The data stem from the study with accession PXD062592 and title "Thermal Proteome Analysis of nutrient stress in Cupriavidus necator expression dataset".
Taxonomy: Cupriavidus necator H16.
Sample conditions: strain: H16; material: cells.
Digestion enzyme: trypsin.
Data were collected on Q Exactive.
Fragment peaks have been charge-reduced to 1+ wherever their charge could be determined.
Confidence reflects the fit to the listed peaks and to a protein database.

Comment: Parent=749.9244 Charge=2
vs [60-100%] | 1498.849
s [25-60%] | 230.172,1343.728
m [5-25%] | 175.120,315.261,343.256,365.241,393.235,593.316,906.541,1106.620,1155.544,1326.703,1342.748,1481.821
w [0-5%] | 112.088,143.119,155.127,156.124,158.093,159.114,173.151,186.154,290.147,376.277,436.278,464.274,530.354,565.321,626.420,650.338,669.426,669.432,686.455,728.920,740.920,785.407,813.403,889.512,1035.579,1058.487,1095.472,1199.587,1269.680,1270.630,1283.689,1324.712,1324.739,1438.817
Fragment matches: 175.120 y1; 686.455 y4; 906.541 y6; 1035.579 y7; 1106.620 y8; 393.235 b1; 464.274 b2; 593.316 b3; 650.338 b4; 813.403 b5; 1324.739 b8; 158.093 y1-17; 669.426 y4-17; 889.512 y6-17; 365.241 a1; 436.278 a2; 565.321 a3; 785.407 a5; 740.920 p-18^2; 1498.849 p; 112.088 immonium R-17; 230.172 intact tag
Leading candidate: [+229.1629]-YAEGYPGK[+229.1629]R
Estimated confidence: 99%
Chemical formula: C63[13C]8H109N15[15N]2O18
Precursor mass error: -0.2 ppm
Cleavages seen: 6 of 8
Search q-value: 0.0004
Protein's organism: Cupriavidus necator